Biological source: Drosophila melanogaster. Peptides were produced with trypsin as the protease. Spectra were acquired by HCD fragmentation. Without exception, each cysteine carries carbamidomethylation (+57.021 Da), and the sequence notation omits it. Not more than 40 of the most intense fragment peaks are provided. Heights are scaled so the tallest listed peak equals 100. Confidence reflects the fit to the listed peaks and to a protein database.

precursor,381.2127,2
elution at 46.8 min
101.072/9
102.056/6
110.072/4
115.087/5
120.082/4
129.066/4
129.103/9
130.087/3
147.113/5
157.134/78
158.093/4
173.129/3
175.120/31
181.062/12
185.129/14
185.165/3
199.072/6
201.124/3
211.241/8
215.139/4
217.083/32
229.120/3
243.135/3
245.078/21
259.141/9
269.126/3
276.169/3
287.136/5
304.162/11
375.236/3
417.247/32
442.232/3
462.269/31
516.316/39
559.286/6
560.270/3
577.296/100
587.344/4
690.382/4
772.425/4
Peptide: AIDSVTR (50%); alternatively ALDSVTR (50%)
The sequence fits with Ile and with Leu.
Observed mass: 760.411 Da
Labelled peaks under the best match: a2 at 157.134; y1-NH3 at 158.093; int VT-CO at 173.129; y1 at 175.120; b2 at 185.129; int VT at 201.124; int ID at 229.120; y2-NH3 at 259.141; y2 at 276.169; y3 at 375.236; y4 at 462.269; y5-H2O at 559.286; y5-NH3 at 560.270; y5 at 577.296; y6 at 690.382